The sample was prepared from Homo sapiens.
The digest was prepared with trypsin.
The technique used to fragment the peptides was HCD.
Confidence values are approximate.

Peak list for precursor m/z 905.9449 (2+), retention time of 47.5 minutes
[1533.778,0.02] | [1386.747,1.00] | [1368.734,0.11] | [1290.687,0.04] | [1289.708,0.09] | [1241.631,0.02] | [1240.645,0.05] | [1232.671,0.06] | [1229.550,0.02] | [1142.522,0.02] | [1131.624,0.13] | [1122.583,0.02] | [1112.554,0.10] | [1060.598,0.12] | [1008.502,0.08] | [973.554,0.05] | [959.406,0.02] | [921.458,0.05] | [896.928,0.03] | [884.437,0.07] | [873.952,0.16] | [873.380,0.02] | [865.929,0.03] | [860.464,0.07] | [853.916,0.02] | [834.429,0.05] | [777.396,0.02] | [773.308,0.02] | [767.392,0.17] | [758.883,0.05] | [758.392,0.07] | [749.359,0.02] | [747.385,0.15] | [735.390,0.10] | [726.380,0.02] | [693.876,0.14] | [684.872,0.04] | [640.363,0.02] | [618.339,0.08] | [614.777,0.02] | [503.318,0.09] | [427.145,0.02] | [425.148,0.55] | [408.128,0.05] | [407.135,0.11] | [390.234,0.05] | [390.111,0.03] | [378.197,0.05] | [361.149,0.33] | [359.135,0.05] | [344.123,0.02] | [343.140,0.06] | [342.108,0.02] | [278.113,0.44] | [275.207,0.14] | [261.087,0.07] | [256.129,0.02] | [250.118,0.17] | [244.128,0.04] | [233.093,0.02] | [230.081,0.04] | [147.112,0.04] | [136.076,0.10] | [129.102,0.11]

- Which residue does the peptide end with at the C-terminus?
  Lysine [K].

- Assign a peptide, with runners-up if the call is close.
  NYM[Oxidation]PGTASLIEDIDKK (very strong)

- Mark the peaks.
  147.112 (y1+), 275.207 (y2+), 390.234 (y3+), 503.318 (y4+), 618.339 (y5+), 747.385 (y6+), 860.464 (y7+), 973.554 (y8+), 1131.624 (y10+), 1232.671 (y11+), 1386.747 (y13+), 693.876 (y13++), 1533.778 (y14+), 767.392 (y14++), 278.113 (b2+), 425.148 (b3+), 129.102 (y1-H2O+), 1368.734 (y13-H2O+), 684.872 (y13-H2O++), 735.390 (y14-CH4SO++), 758.392 (y14-H2O++), 758.883 (y14-NH3++), 261.087 (b2-NH3+), 361.149 (b3-CH4SO+), 407.135 (b3-H2O+), 250.118 (a2+), 873.952 (p-CH4SO++), 244.128 (internal DK), 256.129 (internal PGT), 136.076 (immonium Y)

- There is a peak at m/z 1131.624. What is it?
  The identity of the m/z 1131.624 peak is y10+: the last 10 residues (ASLIEDIDKK), charge 1+.